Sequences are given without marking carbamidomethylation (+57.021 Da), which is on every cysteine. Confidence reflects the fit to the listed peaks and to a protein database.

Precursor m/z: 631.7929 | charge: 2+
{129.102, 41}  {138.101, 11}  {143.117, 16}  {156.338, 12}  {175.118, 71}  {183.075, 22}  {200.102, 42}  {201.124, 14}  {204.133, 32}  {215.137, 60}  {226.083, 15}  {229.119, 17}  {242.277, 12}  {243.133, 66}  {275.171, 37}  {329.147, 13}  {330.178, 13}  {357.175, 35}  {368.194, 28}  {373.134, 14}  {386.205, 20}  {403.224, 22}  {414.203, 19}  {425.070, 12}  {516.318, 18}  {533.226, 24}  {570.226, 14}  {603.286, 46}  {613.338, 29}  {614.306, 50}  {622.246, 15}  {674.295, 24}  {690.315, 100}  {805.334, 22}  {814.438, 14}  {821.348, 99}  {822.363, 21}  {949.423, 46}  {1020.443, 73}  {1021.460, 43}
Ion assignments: 175.118 [y1], 603.286 [y6], 690.315 [y7], 821.348 [y8], 949.423 [y9], 1020.443 [y10], 243.133 [b2], 414.203 [y3-H2O], 215.137 [a2], 200.102 [internal AQ], 329.147 [internal EAQ]
Sequence: IEAQMSGGGQER (firm)
Elemental formula: C49H83N17O20S; Error: -0.7 ppm; Matched intensity: 49%; Backbone bonds with an ion: 6 of 11; From protein: cysteine desulfurase (nfs-1, O61741); Residues: 233-244; Residues whose order the peaks leave open: I1-E2, G7-E11

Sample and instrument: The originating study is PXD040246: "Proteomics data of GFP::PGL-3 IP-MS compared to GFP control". Sample species: Caenorhabditis elegans. Recorded for this sample: material: embryos; treatment: heat stress (26 °C); extract: GFP-Trap immunoprecipitation. Proteins were cut into peptides with trypsin. Instrument: Orbitrap Exploris 480; fragmentation: HCD.